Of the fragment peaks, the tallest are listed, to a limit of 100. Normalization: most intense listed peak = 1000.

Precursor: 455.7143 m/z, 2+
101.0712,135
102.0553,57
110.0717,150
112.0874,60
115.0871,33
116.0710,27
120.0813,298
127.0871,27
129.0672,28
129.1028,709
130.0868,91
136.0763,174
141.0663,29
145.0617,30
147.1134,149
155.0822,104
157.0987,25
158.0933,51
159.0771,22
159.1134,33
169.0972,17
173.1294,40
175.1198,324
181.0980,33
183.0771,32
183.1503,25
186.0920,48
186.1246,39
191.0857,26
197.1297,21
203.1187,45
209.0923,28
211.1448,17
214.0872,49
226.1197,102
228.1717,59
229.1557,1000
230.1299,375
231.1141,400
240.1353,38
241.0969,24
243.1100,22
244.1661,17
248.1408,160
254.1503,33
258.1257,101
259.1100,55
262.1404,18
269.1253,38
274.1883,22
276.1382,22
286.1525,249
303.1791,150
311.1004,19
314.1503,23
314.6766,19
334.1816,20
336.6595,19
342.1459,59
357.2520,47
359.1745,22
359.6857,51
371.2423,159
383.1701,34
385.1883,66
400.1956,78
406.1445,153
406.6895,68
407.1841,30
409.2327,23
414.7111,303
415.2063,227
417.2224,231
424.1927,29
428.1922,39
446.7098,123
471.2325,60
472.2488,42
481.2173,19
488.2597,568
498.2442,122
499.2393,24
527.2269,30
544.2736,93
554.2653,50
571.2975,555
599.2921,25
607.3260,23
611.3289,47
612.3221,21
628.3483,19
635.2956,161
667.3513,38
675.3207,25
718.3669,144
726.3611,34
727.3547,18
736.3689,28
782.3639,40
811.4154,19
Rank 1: QFM(ox)ANQR
Certainty: 0.99
PTMs: oxidation on M3 | Calculated monoisotopic mass: 909.4127 Da | Mass error: +1.5 ppm | Explained intensity: 38% | Cleavages seen: 6 of 6 | Order not fixed by the main ion series: none
Identified fragments:
| m/z | ion |
|---|---|
| 101.0712 | a1 |
| 112.0874 | imm. R-NH3 |
| 120.0813 | imm. F |
| 158.0933 | y1-NH3 |
| 175.1198 | y1 |
| 248.1408 | a2 |
| 258.1257 | b2-H2O |
| 259.1100 | b2-NH3 |
| 276.1382 | b2 |
| 286.1525 | y2-NH3 |
| 303.1791 | y2 |
| 359.1745 | b3-CH4SO |
| 383.1701 | y6-NH3^2 |
| 400.1956 | y3-NH3 |
| 406.1445 | b3-NH3 |
| 417.2224 | y3 |
| 446.7098 | parent-H2O^2 |
| 471.2325 | y4-NH3 |
| 488.2597 | y4 |
| 571.2975 | y5-CH4SO |
| 635.2956 | y5 |
| 718.3669 | y6-CH4SO |
| 782.3639 | y6 |

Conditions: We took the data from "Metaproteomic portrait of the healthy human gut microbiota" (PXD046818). The sample: organism: human gut metagenome; material: feces; clinical group: healthy. Proteolysis was carried out with trypsin. MS/MS on orbitrap, fragmentation by HCD.